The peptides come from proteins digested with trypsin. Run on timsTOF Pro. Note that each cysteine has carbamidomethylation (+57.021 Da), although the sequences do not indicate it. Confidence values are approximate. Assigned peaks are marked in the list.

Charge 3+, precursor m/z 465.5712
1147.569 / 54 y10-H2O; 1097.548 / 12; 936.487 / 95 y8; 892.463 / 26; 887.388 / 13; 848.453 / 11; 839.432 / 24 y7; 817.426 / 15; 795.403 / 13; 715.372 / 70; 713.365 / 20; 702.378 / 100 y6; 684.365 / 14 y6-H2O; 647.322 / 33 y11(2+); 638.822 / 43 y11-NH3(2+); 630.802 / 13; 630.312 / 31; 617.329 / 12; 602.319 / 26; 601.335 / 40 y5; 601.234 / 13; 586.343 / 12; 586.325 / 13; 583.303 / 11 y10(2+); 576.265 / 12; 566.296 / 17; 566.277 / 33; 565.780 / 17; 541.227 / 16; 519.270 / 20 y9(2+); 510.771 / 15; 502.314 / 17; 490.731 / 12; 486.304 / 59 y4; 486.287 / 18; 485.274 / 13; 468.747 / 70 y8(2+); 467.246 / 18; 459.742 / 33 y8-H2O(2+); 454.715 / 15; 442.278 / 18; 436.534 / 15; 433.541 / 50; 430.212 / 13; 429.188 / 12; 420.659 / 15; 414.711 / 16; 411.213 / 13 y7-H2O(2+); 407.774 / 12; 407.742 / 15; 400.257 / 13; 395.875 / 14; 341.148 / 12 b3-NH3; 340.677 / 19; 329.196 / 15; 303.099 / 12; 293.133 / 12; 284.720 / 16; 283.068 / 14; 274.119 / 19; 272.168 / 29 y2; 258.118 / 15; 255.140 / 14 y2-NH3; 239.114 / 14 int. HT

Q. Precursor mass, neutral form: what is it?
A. It comes to 1393.692 Da, via (m/z − 1.00728) × 3.

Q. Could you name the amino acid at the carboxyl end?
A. R, arginine.

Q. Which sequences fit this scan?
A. TQQTPHTDLTPR
ID confidence: secure, 99%
Other contenders: -

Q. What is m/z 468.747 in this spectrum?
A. m/z 468.747 is assigned as y8(2+), that is, the last 8 residues (PHTDLTPR), charge 2+.

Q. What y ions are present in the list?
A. y2, y4, y5, y6, y7, y8, y9, y10 and y11.